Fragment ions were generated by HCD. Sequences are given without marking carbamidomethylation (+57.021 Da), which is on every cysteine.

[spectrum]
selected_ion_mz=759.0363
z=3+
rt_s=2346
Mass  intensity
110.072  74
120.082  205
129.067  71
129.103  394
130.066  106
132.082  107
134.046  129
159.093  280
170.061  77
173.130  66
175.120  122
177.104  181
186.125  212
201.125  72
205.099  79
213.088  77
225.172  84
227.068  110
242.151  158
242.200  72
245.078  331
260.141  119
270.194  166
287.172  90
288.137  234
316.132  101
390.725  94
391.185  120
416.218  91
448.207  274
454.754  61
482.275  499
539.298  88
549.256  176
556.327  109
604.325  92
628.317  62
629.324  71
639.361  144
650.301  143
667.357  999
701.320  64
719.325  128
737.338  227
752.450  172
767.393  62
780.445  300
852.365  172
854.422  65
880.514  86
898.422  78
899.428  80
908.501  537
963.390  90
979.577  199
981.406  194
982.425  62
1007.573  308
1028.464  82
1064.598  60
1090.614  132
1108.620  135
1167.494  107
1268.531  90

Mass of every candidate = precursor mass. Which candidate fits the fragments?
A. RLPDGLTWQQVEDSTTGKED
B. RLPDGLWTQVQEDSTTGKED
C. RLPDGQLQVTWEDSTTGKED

RLPDGQLQVTWEDSTTGKED (C). b and y ions matched in the spectrum: 11 for A, 12 for B and 20 for C.

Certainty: secure
Peak identities:
134.05	y1
391.19	y3
448.21	y4
549.26	y5
650.30	y6
737.34	y7
852.37	y8
981.41	y9
1167.49	y10
1268.53	y11
270.19	b2
482.28	b4
539.30	b5
667.36	b6
780.45	b7
390.73	b7^2
908.50	b8
454.75	b8^2
1007.57	b9
1108.62	b10
245.08	y2-H2O
719.33	y7-H2O
963.39	y9-H2O
175.12	b3-H2O^2
1090.61	b10-H2O
242.20	a2
639.36	a6
752.45	a7
979.58	a9
173.13	int VT-CO
186.13	int GK
201.13	int VT
213.09	int PD
242.15	int QL
260.14	int TW-CO
287.17	int TGK
288.14	int TW
316.13	int WE
416.22	int TGKE
159.09	imm(W)